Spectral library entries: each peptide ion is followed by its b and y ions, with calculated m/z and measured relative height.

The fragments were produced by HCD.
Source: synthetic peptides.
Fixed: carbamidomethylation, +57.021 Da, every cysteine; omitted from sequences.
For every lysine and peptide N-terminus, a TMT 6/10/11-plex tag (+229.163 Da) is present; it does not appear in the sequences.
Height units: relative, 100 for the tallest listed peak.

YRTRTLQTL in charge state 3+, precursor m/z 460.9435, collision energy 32
[
132.1019/92 [y1]
233.1496/75 [y2]
275.1710/25 [b2++]
393.2336/25 [b1]
403.7454/8 [b4++]
454.2692/8 [b5++]
510.8112/92 [b6++]
574.8405/100 [b7++]
575.3399/83 [y5]
625.3644/33 [b8++]
832.4887/17 [y7]
]

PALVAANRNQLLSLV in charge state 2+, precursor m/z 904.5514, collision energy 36
[
231.1703/12 [y2]
318.2024/2 [y3]
327.2230/3 [b1]
398.2601/73 [b2]
431.2864/2 [y4]
511.3441/85 [b3]
511.8191/12 [b8++]
568.8405/15 [b9++]
610.4125/61 [b4]
632.8698/47 [b10++]
681.4497/36 [b5]
689.4119/64 [b11++]
745.9539/80 [b12++]
752.4868/23 [b6]
789.4699/100 [b13++]
846.0119/35 [b14++]
866.5297/13 [b7]
942.5731/5 [y8]
1022.6309/2 [b8]
1056.6160/7 [y9]
1127.6531/17 [y10]
1136.6737/3 [b9]
1198.6902/40 [y11]
1264.7323/3 [b10]
1297.7587/32 [y12]
1377.8164/4 [b11]
1410.8428/16 [y13]
1481.8799/11 [y14]
1490.9005/2 [b12]
1577.9325/2 [b13]
]

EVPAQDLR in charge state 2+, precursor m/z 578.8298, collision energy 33
[
175.1190/10 [y1]
288.2030/100 [y2]
359.2128/17 [b1]
403.2299/1 [y3]
458.2812/30 [b2]
626.3711/6 [b4]
699.3784/12 [y6]
754.4297/4 [b5]
798.4468/8 [y7]
869.4566/58 [b6]
982.5406/3 [b7]
]

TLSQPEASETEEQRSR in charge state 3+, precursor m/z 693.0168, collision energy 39
[
175.1190/45 [y1]
209.6297/2 [y3++]
262.1510/20 [y2]
273.6590/19 [y4++]
331.2179/48 [b1]
338.1803/9 [y5++]
402.7016/3 [y6++]
418.2521/6 [y3]
444.3019/57 [b2]
453.2254/15 [y7++]
517.7467/2 [y8++]
531.3340/71 [b3]
546.3107/8 [y4]
561.2627/5 [y9++]
596.7812/16 [y10++]
659.3926/100 [b4]
661.3026/2 [y11++]
675.3533/8 [y5]
709.8290/18 [y12++]
773.8582/2 [y13++]
804.3959/3 [y6]
817.3743/5 [y14++]
873.9163/5 [y15++]
885.4879/13 [b6]
905.4435/7 [y7]
951.9658/5 [b15++]
956.5250/5 [b7]
1034.4861/3 [y8]
1043.5570/4 [b8]
1121.5182/5 [y9]
1192.5553/4 [y10]
1321.5979/2 [y11]
1418.6506/6 [y12]
]

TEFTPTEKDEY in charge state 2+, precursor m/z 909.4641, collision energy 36
[
331.2179/39 [b1]
460.2605/97 [b2]
607.3289/70 [b3]
696.8924/22 [b8++]
708.3766/87 [b4]
754.4059/100 [b9++]
783.4086/50 [y4]
818.9272/27 [b10++]
912.4512/12 [y5]
1013.4989/10 [y6]
1035.5197/19 [b7]
1110.5516/74 [y7]
1211.5994/12 [y8]
1358.6677/12 [y9]
1487.7103/9 [y10]
]